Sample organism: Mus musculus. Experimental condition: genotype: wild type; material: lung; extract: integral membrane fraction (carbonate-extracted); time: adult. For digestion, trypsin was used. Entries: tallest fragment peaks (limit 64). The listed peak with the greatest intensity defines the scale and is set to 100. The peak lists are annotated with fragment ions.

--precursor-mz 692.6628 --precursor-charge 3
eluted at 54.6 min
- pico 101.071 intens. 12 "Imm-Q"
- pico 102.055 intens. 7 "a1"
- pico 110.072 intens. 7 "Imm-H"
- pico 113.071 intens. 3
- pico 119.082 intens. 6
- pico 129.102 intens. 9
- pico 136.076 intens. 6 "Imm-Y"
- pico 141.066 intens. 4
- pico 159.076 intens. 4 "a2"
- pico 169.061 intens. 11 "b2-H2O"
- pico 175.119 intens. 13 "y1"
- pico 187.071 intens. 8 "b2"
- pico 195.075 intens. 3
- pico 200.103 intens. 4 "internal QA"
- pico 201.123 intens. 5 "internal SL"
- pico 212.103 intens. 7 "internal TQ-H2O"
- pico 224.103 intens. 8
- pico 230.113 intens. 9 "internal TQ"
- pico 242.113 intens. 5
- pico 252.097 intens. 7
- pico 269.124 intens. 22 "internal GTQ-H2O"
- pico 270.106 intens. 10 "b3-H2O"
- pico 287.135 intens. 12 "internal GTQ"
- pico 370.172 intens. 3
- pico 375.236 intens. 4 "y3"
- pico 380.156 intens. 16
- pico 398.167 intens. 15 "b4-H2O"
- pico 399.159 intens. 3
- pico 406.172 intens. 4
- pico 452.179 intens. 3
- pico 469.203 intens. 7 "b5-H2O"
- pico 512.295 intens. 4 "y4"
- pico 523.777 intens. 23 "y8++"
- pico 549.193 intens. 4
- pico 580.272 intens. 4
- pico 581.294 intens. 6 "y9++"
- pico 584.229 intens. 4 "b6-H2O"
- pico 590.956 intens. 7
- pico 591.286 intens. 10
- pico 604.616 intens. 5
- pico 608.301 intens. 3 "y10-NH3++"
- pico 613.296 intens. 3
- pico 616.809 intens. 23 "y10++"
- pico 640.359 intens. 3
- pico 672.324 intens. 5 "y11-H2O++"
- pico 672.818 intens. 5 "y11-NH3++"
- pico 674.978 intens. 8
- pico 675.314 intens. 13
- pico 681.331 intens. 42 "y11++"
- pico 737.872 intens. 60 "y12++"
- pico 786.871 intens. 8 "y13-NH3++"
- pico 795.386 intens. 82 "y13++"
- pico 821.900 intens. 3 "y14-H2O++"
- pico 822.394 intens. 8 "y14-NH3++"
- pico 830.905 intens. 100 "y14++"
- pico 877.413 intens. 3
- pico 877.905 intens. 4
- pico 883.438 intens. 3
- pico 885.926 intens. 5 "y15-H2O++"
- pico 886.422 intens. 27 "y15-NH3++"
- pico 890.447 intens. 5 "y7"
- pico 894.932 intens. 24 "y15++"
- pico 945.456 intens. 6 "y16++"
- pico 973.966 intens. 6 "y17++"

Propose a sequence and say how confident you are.
EGTQADIEADRSYQHSLR
P(correct): 99%
Alternative assignments: none

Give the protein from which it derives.
Laminin subunit gamma-2 (Lamc2, Q61092), residues 833 to 850.

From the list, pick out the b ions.
b2.

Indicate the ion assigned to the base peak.
m/z 830.905 is identified as y14++, representing the last 14 residues (ADIEADRSYQHSLR), charge 2+.

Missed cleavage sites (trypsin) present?
Yes; the enzyme missed 1, after R11.